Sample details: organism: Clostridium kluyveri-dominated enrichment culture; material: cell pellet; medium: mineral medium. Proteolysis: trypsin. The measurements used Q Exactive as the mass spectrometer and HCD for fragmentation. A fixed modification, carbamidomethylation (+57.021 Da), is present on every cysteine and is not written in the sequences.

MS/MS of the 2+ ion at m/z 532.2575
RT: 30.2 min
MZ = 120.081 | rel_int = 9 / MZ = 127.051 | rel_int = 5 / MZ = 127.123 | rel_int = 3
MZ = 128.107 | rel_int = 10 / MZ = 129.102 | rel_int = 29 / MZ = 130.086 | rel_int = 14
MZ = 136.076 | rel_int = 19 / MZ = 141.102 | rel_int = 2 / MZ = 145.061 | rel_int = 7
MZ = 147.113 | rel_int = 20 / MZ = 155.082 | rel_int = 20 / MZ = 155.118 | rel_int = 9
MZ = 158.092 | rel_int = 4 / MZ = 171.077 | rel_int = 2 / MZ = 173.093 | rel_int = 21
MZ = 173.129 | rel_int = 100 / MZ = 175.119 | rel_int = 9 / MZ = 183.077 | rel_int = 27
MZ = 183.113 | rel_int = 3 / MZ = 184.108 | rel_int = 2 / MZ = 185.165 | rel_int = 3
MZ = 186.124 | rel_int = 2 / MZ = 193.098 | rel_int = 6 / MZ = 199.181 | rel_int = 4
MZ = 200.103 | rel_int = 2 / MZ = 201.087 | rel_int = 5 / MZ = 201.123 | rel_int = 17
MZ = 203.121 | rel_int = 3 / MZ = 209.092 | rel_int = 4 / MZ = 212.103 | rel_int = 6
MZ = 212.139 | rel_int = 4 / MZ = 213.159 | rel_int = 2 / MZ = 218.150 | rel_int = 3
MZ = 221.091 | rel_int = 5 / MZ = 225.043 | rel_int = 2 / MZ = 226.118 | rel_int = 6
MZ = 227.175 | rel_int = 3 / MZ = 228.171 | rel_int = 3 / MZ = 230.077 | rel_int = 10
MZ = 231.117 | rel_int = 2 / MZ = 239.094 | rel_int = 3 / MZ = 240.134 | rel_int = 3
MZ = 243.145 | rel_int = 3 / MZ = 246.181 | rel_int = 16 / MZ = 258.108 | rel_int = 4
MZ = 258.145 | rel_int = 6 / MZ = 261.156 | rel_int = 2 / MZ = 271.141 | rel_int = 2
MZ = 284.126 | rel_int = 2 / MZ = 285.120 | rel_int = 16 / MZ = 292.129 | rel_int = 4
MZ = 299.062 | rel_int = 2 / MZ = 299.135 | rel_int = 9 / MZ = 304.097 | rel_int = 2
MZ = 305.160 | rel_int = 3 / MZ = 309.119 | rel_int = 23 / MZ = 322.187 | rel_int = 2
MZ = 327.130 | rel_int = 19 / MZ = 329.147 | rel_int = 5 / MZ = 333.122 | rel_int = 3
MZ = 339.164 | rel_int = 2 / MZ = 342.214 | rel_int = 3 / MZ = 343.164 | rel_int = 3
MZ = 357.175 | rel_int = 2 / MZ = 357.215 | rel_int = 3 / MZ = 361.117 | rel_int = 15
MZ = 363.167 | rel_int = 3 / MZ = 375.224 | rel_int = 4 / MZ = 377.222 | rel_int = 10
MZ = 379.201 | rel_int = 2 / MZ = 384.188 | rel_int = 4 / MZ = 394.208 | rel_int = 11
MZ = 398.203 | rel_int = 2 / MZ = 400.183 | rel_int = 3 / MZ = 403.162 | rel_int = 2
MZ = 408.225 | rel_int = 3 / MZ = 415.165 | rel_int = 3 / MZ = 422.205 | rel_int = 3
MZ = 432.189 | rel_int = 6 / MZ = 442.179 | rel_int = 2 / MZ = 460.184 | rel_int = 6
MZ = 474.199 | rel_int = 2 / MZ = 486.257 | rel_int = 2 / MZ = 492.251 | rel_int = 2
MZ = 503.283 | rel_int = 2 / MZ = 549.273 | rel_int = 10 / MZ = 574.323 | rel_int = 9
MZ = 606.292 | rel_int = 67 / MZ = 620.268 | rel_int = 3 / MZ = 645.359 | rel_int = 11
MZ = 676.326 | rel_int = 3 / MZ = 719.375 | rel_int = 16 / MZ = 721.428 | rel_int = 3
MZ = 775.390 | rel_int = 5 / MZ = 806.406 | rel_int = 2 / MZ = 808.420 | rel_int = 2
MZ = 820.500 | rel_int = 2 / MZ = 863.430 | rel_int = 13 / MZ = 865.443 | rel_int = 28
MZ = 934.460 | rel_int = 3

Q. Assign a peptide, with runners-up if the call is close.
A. EAGSIGGN[Deamidated]MVK
Posterior probability: 0.99

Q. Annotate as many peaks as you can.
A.
  606.292 y6
  129.102 y1-H2O
  183.077 b2-H2O
  173.093 a2
  147.113 y1
  327.130 b4-H2O
  246.181 y2
  719.375 y7
  361.117 int GGN[Deamidated]M
  130.086 y1-NH3
  863.430 y9
  377.222 y3
  230.077 int GGN[Deamidated]
  549.273 y5
  258.145 int GSI
  201.087 b2
  258.108 b3
  228.171 y2-H2O
  240.134 int GSI-H2O
  934.460 y10
  343.164 int IGGN[Deamidated]
  304.097 int GN[Deamidated]M
  806.406 y8
  403.162 int GN[Deamidated]MV
  492.251 y4

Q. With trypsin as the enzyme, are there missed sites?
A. The peptide contains none.